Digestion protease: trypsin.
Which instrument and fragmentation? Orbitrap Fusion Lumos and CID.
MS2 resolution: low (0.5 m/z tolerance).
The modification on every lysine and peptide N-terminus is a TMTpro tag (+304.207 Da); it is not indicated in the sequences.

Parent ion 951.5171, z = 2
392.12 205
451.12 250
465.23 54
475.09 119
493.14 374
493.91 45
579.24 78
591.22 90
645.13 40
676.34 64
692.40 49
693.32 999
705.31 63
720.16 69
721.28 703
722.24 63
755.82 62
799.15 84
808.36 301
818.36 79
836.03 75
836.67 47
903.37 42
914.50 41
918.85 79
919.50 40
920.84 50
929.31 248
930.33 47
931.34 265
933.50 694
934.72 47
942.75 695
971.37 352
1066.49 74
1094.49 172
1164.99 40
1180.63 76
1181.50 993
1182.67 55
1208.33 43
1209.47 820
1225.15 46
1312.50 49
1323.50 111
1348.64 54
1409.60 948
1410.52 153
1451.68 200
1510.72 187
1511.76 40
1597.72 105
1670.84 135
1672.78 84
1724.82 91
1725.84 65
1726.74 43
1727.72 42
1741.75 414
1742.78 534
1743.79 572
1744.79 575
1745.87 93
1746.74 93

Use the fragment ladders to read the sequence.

Neutral mass 1901.020 Da (precursor m/z 951.5171, 2+).

Beginning at water plus a proton (19.018), read the y ions from the C-terminus:
y1 451.12: +432.10 = K(+304.21)
y2 579.24: +128.12 = Q
y3 693.32: +114.08 = N
y4 808.36: +115.04 = D
y5 971.37: +163.01 = Y
y7 1181.50: +210.13 = a mass that would fit L/I + P
y8 1312.50: +131.00 = M
y9 1409.60: +97.10 = P
y10 1510.72: +101.12 = T
End of the y ladder to MH+: 391.31 = S with the terminal +304.21

The b-ion series, read from the N-terminus, with a start of 1.007 (one proton):
b1 392.12: +391.11 = S with the terminal +304.21
b2 493.14: +101.02 = T
b4 721.28: +228.14 = a mass that would fit D + L/I, or E + V, or M + P, or N + N
b5 818.36: +97.08 = P
b6 931.34: +112.98 = L/I
b7 1094.49: +163.15 = Y
b8 1209.47: +114.98 = D
b9 1323.50: +114.03 = N
b10 1451.68: +128.18 = Q
Final b -> MH+ less water: 432.34 = K(+304.21)

The peptide that matches is STPMPLYDNQK, with a calculated mass of 1901.021 Da. The ladders do not distinguish L from I.

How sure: 0.99
Assigned peaks: y1 (451.12); y2 (579.24); y3 (693.32); y4 (808.36); y5 (971.37); y7 (1181.50); y7^2+ (591.22); y8 (1312.50); y9 (1409.60); y9^2+ (705.31); y10 (1510.72); y10^2+ (755.82); b1 (392.12); b2 (493.14); b4 (721.28); b5 (818.36); b6 (931.34); b7 (1094.49); b8 (1209.47); b9 (1323.50); b10 (1451.68); y3-NH3 (676.34); b2-H2O (475.09); a2 (465.23); a6 (903.37); precursor-H2O^2+ (942.75); b4 iso1 (722.24); y7 iso1 (1182.67); y9 iso1 (1410.52); y10 iso1 (1511.76)